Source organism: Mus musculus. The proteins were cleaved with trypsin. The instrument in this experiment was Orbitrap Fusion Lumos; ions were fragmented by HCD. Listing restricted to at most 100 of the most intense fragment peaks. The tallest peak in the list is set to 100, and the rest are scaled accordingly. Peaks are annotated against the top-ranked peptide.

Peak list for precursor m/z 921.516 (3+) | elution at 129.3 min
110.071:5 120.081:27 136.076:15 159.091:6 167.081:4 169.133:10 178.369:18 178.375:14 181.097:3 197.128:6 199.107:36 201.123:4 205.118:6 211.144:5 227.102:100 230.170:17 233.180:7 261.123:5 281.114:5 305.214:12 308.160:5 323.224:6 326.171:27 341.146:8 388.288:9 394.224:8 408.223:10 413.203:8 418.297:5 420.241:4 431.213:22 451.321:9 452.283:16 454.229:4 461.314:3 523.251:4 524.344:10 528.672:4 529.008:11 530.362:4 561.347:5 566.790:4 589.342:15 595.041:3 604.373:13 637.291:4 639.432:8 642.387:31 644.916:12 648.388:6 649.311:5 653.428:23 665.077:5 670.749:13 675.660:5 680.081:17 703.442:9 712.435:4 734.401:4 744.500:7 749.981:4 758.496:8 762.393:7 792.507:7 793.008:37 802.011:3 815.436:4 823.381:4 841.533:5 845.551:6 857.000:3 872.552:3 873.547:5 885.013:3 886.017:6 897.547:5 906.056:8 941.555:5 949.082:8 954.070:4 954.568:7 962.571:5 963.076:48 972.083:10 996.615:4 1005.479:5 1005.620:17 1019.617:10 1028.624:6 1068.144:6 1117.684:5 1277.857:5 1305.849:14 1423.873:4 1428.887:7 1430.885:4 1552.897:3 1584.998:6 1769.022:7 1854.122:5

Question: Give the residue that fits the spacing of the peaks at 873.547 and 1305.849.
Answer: The two peaks differ by 432.302; this matches lysine (K) with a TMTpro tag, residue mass 432.302.

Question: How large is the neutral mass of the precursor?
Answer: By the relation M = (m/z − 1.00728) × 3, M is 2761.526 Da.

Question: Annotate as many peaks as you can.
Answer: b12-98^2 963.076, b9-98^2 793.008, internal VPE 326.171, b6^2 653.428, y4 431.213, b6 1305.849, b6-17^2 644.916, whole tag 305.214, b13-98^2 1019.617, b3 703.442, y4-18 413.203, internal PEN 341.146, b11-98^2 906.056, b8^2 758.496, y2 205.118, b14-98^2 1068.144, b9-98 1584.998, a5 845.551, internal VPE-18 308.160, a6 1277.857, b10-98^2 841.533, b5 873.547, b15-98^2 1117.684, internal PENL 454.229, b8-17^2 749.981, b1 461.314

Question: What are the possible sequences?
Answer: [TMTpro]-RLEGLK[TMTpro]PLS[Phospho]PENLPVPEVS
Match confidence: 99%